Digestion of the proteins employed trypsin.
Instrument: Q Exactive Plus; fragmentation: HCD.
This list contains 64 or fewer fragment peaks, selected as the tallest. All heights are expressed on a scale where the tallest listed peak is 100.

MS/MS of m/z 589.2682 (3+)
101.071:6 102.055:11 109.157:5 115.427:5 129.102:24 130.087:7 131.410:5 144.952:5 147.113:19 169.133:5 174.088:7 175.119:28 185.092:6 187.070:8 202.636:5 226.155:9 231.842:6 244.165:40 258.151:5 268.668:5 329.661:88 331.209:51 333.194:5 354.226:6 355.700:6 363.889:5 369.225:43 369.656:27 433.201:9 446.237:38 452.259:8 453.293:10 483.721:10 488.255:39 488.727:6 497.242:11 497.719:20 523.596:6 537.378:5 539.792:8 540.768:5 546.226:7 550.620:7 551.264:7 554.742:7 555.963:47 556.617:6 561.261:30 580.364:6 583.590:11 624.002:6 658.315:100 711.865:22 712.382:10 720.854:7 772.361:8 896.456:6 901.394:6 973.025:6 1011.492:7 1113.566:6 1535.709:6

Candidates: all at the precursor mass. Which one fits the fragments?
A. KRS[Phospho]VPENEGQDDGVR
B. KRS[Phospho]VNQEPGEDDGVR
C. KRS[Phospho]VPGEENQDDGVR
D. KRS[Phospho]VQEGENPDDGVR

D: KRS[Phospho]VQEGENPDDGVR.

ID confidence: 99%
Fragment annotation: 101.071 -> Q immonium, 102.055 -> E immonium, 175.119 -> y1, 187.070 -> int EG, 329.661 -> y6++, 331.209 -> y3, 354.226 -> b3-H3PO4, 355.700 -> b6-H3PO4++, 433.201 -> b7++, 446.237 -> y4, 453.293 -> b4-H3PO4, 497.719 -> b8++, 546.226 -> b9-NH3++, 551.264 -> b4, 554.742 -> b9++, 556.617 -> prec-H3PO4+++, 561.261 -> y5, 583.590 -> prec-NH3+++, 658.315 -> y6, 772.361 -> y7, 896.456 -> b8-H3PO4, 901.394 -> y8